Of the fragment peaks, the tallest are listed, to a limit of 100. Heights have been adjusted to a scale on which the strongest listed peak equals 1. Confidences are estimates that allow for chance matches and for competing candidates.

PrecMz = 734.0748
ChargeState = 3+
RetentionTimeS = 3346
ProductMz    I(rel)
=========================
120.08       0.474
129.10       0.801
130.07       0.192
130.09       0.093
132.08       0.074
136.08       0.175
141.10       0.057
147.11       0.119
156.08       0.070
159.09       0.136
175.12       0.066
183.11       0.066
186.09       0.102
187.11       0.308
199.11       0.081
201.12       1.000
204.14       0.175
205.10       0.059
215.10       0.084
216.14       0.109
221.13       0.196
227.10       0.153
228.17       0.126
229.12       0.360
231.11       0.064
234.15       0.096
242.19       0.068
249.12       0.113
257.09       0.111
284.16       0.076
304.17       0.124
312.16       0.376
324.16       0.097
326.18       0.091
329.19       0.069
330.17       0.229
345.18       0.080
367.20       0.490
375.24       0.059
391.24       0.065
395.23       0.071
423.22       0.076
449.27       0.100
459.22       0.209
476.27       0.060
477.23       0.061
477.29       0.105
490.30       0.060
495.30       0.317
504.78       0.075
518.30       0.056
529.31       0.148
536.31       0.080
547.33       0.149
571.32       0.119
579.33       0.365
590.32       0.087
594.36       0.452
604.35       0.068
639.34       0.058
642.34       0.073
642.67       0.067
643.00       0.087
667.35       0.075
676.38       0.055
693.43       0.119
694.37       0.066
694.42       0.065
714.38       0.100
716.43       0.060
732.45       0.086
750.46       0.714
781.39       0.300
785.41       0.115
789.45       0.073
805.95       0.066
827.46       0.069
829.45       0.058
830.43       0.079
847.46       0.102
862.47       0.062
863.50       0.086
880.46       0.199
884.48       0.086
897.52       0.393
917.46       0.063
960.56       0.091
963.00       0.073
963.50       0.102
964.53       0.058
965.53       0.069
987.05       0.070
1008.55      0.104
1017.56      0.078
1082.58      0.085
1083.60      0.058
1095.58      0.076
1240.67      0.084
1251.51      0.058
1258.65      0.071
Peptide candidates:
* DLTFLKELGTGQFGVVKYGK | 99%
PTMs: none; Formula: C103H162N24O29; Precursor mass error: +3.9 ppm; Protein: Tyrosine-protein kinase BTK (BTK, Q06187); Organism: Homo sapiens; Observed mass: 2199.203 Da; Residues the ladder does not order: D1-L2, K6-E7, T10-Q12
Assignments:
147.11 → y(1)
204.14 → y(2)
367.20 → y(3)
495.30 → y(4)
594.36 → y(5)
693.43 → y(6)
750.46 → y(7)
897.52 → y(8)
449.27 → y(8)^2+
1240.67 → y(12)
805.95 → y(15)^2+
229.12 → b(2)
330.17 → b(3)
477.23 → b(4)
590.32 → b(5)
847.46 → b(7)
960.56 → b(8)
1017.56 → b(9)
129.10 → y(1)-18
130.09 → y(1)-17
187.11 → y(2)-17
1008.55 → y(9)-17
504.78 → y(9)-17^2+
312.16 → b(3)-18
459.22 → b(4)-18
829.45 → b(7)-18
830.43 → b(7)-17
201.12 → a(2)
186.09 → internal-GQ
205.10 → internal-FG
221.13 → internal-TF-28
228.17 → internal-VK
231.11 → internal-TF-18
242.19 → internal-LK
249.12 → internal-TF
304.17 → internal-FGV
391.24 → internal-VKY
490.30 → internal-TFLK
518.30 → internal-FLKE
120.08 → Imm-F
136.08 → Imm-Y

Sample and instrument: Sample source (organism): Homo sapiens. Protease: trypsin. Peptide fragmentation: HCD.